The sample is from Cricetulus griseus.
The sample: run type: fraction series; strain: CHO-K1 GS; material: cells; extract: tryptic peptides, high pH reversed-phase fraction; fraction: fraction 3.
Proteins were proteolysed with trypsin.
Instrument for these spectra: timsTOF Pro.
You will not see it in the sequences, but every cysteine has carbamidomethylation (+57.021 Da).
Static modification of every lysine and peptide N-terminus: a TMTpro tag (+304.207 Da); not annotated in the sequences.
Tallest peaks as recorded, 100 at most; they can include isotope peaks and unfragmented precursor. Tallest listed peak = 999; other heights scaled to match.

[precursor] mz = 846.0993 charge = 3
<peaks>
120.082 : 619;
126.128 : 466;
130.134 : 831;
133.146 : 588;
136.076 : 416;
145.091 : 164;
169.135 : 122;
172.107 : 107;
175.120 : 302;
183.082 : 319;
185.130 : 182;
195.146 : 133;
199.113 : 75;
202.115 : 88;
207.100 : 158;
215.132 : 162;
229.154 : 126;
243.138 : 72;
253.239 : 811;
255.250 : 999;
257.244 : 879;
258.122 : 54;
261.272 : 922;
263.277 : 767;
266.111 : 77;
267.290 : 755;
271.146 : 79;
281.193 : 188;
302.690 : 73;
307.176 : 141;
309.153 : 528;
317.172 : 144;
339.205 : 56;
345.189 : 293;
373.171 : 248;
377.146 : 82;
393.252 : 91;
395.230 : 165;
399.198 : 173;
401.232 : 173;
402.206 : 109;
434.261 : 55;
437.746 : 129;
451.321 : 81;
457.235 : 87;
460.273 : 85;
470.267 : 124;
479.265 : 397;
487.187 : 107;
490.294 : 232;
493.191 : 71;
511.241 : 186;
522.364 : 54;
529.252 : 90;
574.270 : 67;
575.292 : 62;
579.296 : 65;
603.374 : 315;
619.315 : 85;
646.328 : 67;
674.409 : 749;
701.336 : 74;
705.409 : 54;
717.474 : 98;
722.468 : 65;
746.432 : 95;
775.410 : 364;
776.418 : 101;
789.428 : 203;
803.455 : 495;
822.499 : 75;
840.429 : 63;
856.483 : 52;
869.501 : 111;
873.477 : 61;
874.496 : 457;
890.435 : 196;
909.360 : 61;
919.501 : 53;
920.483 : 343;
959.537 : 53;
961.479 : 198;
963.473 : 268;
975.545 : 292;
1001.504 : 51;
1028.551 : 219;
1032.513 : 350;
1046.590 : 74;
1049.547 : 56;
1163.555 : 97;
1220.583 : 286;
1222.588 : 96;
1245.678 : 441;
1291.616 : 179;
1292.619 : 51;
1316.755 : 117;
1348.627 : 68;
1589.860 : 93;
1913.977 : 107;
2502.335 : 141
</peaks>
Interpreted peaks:
y1+: 175.120
y5+: 619.315
y7+: 775.410
y8+: 890.435
y9+: 961.479
y10+: 1032.513
y11+: 1163.555
y12+: 1220.583
y13+: 1291.616
b2+: 490.294
b3+: 603.374
b4+: 674.409
b5+: 803.455
b6+: 874.496
b7+: 975.545
b8+: 1046.590
b10+: 1245.678
y4-H2O+: 470.267
b6-H2O+: 856.483
b8-H2O+: 1028.551
prec-NH3+++: 840.429
AEAT internal: 373.171
reporter ion: 126.128
reporter ion: 130.134
reporter ion: 133.146
y7+ isotope: 776.418
y13+ isotope: 1292.619
Hits: {"NALAEATAQAAGMAADGVMELAR": 0.99}
Chemical formula: C99[13C]7H179N29[15N]2O36S2; Calculated mass: 2535.2746 Da; Precursor error: +0.6 ppm; Share of listed intensity explained: 36%; Cleavages seen: 16 of 22; Stretches of unproven order: N1-A2, Q9-A10, G17-V18, M19-A22